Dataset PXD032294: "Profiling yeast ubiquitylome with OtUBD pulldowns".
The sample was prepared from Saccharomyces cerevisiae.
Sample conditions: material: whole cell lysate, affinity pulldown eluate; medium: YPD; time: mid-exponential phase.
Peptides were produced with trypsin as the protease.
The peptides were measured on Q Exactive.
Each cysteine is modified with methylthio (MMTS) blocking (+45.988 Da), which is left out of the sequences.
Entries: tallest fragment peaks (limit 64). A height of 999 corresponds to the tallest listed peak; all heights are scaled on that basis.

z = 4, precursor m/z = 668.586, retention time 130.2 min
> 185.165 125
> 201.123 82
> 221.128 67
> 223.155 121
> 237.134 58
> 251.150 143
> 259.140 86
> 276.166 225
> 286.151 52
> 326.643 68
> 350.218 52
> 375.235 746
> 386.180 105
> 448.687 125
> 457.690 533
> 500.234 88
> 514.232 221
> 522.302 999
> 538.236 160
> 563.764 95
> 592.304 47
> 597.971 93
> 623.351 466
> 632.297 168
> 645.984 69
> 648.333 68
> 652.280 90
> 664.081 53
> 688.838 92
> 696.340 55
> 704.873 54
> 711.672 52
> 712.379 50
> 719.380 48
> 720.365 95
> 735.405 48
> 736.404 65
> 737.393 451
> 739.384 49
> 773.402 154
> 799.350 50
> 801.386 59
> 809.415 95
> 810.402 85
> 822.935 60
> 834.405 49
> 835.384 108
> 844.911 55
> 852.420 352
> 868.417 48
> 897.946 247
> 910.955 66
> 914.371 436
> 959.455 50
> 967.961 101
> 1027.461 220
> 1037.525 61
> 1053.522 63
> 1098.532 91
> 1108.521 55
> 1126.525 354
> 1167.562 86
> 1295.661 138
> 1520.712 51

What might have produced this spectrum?
ERHDGGFDLVHIKDSLDNTFVTR
How sure: confident

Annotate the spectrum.
int. SL 201.123; int. HI-CO 223.155; int. VH 237.134; int. HI 251.150; y2-NH3 259.140; y2 276.166; b2 286.151; b6²⁺ 326.643; int. LVH 350.218; y3 375.235; b8-H2O²⁺ 448.687; b8²⁺ 457.690; b9²⁺ 514.232; y4 522.302; b4 538.236; b10²⁺ 563.764; y5 623.351; b11²⁺ 632.297; y11²⁺ 648.333; b6 652.280; precursor-H2O⁴⁺ 664.081; b12²⁺ 688.838; y12²⁺ 704.873; y6-H2O 719.380; y6-NH3 720.365; y6 737.393; y13²⁺ 773.402; b7 799.350; b14-H2O²⁺ 801.386; b14²⁺ 810.402; y14²⁺ 822.935; y7-H2O 834.405; b15-H2O²⁺ 844.911; y7 852.420; b8 914.371; b17-NH3²⁺ 959.455; b17²⁺ 967.961; b9 1027.461; a10 1098.532; b10-H2O 1108.521; b10 1126.525; y10 1167.562; y11 1295.661

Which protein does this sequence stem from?
Small ribosomal subunit protein eS4B (RPS4B, P0CX36), residues 199 to 221.

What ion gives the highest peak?
The identity of the m/z 522.302 peak is y4: the last 4 residues (FVTR), charge 1+.

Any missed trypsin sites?
Cleavage was missed after R2 and K13, for a total of 2.

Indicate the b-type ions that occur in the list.
b2, b4, b6, b7, b8, b9, b10, b11, b12, b14 and b17.